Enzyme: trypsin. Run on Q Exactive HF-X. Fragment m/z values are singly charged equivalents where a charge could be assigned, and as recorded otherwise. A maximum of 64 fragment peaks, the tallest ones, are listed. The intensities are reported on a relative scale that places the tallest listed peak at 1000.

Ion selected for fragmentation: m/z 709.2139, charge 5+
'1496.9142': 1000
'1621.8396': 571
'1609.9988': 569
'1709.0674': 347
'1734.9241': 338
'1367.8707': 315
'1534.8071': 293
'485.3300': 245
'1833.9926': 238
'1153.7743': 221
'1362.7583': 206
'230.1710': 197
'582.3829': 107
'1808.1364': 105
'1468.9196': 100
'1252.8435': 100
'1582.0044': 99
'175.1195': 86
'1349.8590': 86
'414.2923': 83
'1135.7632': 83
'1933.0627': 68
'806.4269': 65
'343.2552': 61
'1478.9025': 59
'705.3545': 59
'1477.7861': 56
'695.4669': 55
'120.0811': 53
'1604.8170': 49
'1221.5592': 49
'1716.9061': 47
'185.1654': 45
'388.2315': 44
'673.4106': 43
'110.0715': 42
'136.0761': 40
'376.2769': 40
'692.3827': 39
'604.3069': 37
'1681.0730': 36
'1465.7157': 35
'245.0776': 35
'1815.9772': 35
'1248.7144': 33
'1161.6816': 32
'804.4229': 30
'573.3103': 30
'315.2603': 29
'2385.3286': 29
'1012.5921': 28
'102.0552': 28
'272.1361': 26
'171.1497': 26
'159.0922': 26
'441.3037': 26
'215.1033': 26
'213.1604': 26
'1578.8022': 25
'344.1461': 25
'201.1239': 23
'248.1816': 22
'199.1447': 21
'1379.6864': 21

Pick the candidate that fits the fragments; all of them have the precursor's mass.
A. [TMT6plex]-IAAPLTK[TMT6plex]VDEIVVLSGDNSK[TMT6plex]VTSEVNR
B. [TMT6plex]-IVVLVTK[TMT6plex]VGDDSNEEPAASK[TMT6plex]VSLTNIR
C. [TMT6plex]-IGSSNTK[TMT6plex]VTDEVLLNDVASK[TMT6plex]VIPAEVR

A
The matched b and y ions number 26 for A, 2 for B and 2 for C.

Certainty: confident
Fragment matches:
102.0552  imm. E
171.1497  internal-VV-CO
175.1195  y1
185.1654  internal-IV-CO
199.1447  internal-VV
201.1239  internal-LS
213.1604  internal-IV
215.1033  internal-VD
230.1710  intact tag
245.0776  internal-DE
272.1361  y2-NH3
315.2603  a1
343.2552  b1
344.1461  internal-VDE
388.2315  y3
414.2923  b2
485.3300  b3
582.3829  b4
604.3069  y5
673.4106  internal-TK[TMT6plex]VD
695.4669  b5
705.3545  y6
804.4229  y7
1135.7632  b7-H2O
1153.7743  b7
1161.6816  y8
1248.7144  y9
1252.8435  b8
1349.8590  b9-H2O
1362.7583  y10
1367.8707  b9
1468.9196  a10
1477.7861  y11
1478.9025  b10-H2O
1496.9142  b10
1534.8071  y12
1582.0044  a11
1604.8170  y13-NH3
1609.9988  b11
1621.8396  y13
1681.0730  a12
1709.0674  b12
1716.9061  y14-H2O
1734.9241  y14
1808.1364  b13
1815.9772  y15-H2O
1833.9926  y15
1933.0627  y16